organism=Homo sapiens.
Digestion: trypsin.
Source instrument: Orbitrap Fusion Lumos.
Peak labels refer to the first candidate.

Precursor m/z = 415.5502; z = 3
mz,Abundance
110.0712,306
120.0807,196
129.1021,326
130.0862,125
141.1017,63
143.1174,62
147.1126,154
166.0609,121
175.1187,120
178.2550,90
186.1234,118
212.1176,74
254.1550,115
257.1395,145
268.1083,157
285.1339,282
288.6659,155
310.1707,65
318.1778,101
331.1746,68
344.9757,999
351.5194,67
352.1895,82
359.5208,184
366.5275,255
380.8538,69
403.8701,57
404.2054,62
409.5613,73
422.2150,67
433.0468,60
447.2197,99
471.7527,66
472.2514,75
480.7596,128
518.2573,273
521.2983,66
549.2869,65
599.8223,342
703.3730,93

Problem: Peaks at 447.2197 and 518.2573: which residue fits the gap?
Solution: A difference of 71.0376 is observed; it matches alanine (A), residue mass 71.0371.

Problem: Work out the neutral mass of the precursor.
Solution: 1243.629 Da. Working: subtract the proton mass 1.00728 from the m/z, then multiply by 3.

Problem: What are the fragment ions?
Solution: {"110.0712": "imm H", "120.0807": "imm F", "129.1021": "y1-H2O", "130.0862": "y1-NH3", "147.1126": "y1", "186.1234": "y2-H2O", "257.1395": "a2", "285.1339": "b2", "318.1778": "y3", "352.1895": "y6(2+)", "366.5275": "y10(3+)", "447.2197": "y4", "471.7527": "y9-H2O(2+)", "472.2514": "y9-NH3(2+)", "480.7596": "y9(2+)", "518.2573": "y5", "549.2869": "y10(2+)", "703.3730": "y6"}

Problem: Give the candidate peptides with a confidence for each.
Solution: FHGTVK(cam)AENGK
Estimated probability: 90%